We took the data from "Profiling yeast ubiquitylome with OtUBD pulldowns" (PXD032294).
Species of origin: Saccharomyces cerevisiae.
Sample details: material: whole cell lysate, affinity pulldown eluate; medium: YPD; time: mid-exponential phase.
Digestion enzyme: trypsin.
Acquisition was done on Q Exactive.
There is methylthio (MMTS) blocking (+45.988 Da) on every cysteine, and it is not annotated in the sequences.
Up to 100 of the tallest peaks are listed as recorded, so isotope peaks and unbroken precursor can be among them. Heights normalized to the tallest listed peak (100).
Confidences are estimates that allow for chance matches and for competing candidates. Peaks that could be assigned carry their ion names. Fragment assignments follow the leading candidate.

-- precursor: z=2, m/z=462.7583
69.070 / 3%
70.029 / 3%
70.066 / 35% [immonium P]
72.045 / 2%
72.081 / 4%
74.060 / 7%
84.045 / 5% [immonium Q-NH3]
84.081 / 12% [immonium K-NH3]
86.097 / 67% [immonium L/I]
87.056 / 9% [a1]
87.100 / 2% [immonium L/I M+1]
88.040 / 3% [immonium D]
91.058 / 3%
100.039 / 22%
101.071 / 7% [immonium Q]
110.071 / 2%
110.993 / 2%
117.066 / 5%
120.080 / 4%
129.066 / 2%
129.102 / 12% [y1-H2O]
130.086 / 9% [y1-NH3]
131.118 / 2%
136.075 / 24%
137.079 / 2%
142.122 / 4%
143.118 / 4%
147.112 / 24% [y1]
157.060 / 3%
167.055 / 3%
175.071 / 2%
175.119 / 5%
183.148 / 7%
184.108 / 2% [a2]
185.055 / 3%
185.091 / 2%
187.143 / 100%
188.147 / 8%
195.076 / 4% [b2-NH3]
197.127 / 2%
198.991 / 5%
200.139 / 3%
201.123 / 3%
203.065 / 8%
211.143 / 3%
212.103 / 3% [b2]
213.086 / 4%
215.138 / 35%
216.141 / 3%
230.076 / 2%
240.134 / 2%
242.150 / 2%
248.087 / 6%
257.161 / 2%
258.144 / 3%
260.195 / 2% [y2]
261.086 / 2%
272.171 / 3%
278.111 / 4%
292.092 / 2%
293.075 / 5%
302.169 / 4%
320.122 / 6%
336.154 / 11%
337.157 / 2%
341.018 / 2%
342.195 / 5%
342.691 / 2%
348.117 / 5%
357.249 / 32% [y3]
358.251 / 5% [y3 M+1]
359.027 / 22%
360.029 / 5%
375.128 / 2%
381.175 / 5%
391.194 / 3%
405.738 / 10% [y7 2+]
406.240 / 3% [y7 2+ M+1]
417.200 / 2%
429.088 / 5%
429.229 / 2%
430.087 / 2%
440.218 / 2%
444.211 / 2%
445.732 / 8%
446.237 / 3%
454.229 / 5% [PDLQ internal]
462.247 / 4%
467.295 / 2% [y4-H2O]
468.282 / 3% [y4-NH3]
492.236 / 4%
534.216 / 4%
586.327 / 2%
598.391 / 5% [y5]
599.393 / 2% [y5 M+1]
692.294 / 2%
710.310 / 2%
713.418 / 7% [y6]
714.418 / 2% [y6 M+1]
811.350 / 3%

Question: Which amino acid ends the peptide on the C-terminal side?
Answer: Lysine, written K.

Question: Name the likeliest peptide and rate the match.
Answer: NPDLQPIK (very likely, 90%)

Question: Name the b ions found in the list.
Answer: b2.